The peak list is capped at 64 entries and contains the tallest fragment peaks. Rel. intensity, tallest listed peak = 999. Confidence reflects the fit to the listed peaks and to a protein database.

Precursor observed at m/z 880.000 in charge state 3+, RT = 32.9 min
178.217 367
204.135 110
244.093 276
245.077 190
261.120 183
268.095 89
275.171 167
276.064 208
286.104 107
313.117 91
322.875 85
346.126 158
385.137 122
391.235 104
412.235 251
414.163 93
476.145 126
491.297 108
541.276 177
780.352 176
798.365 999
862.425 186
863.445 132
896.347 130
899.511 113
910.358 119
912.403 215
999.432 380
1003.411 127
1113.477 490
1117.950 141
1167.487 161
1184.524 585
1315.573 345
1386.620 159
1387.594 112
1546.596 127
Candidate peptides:
1. GADC(cam)TEDVDEC(cam)AMANSNPC(cam)EHAGK (prob. 99%)
Modifications: carbamidomethylation on C4, carbamidomethylation on C11 and carbamidomethylation on C19
Chemical formula: C100H156N32O44S4
Theoretical neutral mass: 2636.9836 Da
Explained intensity: 68%
Bonds covered: 14 of 23
From protein: Neurogenic locus notch homolog protein 2 (NOTCH2, Q04721)
Protein positions: 409-432
Species: Homo sapiens
Precursor neutral mass: 2636.978 Da
Stretches of unproven order: G1-D3, T5-E10, P18-C19, G23-K24
Peak annotations: y2 at 204.14; b3 at 244.09; internal-ED at 245.08; y3 at 275.17; internal-TED at 346.13; y4 at 412.24; internal-DEC(cam)A at 476.15; y5 at 541.28; y7-H2O at 780.35; y7 at 798.37; y8 at 912.40; y9 at 999.43; y10 at 1113.48; y20++ at 1117.95; y11-NH3 at 1167.49; y11 at 1184.52; y12 at 1315.57; y13 at 1386.62; y14 at 1546.60

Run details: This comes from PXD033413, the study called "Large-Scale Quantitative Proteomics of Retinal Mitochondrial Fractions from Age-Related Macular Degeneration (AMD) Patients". Sample source (organism): Homo sapiens. The sample: material: retinal pigment epithelium, organelle-enriched fraction; clinical group: no AMD (Minnesota Grading System stage 1). Protease: trypsin. Run on Orbitrap Fusion Lumos.